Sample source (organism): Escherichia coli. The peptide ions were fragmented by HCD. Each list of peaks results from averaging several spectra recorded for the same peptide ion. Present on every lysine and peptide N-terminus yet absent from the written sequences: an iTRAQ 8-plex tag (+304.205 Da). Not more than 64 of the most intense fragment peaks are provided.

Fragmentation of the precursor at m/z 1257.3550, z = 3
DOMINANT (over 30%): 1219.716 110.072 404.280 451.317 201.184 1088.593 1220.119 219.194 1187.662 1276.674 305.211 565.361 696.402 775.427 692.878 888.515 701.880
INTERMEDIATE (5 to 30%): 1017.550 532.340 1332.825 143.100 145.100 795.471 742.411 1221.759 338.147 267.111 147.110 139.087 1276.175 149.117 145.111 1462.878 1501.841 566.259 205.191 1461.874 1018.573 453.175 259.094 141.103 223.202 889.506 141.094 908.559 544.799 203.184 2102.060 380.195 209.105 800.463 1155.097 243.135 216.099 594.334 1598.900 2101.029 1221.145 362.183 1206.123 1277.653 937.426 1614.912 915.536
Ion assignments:
mz,ion
110.072,imm. H
209.105,AH internal
216.099,NT internal
243.135,IE internal
259.094,EE internal
267.111,HE internal
305.211,intact tag
338.147,AHE internal
362.183,HEI-H2O internal
380.195,HEI internal
404.280,b1
451.317,y1
453.175,DAHE internal
532.340,b2
565.361,y2
696.402,y3
775.427,b4
795.471,y4
888.515,b5
889.506,b5 iso1
908.559,y5
1017.550,b6
1088.593,b7
1155.097,b18^2
1187.662,b8
1219.716,y8
1276.175,b20^2
1276.674,b20^2 iso1
1332.825,y9
1461.874,y10
1462.878,y10 iso1
1501.841,b11
1598.900,y11
1614.912,b12
Peptide: VQENIEAVNTVLEEIDAHEIPTLLVMNK (prob. 0.99)
Mods: only the fixed ones
Formula: C152[13C]14H277N41[15N]2O53S
Bond coverage: 18 of 27
From protein: GTPase HflX (hflX, P25519)
Order not shown by the fragments: E3-N4, N9-V11, E13-A17, P21-L23